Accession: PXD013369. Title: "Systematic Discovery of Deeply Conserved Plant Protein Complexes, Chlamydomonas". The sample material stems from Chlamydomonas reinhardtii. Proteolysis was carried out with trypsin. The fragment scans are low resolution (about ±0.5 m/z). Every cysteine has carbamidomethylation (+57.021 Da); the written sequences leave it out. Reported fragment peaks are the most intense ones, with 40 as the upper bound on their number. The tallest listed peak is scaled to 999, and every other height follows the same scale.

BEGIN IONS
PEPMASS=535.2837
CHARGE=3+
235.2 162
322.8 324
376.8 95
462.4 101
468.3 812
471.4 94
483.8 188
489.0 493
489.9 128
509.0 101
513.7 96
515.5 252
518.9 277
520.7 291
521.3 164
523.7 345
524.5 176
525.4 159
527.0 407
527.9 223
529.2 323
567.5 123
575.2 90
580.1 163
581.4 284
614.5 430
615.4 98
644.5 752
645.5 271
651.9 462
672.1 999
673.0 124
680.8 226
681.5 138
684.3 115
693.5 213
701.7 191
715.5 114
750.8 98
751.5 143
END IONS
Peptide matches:
1) SDDKELSGKPLMKR (0.90)
Chemical formula: C67H118N20O23S | Monoisotopic mass: 1602.8399 Da | Error: -6.6 ppm | Share of listed intensity explained: 29% | Bond coverage: 5 of 13 | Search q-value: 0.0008 | Protein: Elongation factor Tu, chloroplastic (CHLRE_12g516200v5, A8JHX9) | Position in protein: 309-322 | Taxon: Chlamydomonas reinhardtii
Peak labels: 468.3 = y12+++, 644.5 = y5+, 322.8 = y5++, 645.5 = y5+ M+1, 515.5 = y9++, 701.7 = y12++, 580.1 = y10++, 715.5 = b13++, 575.2 = b5+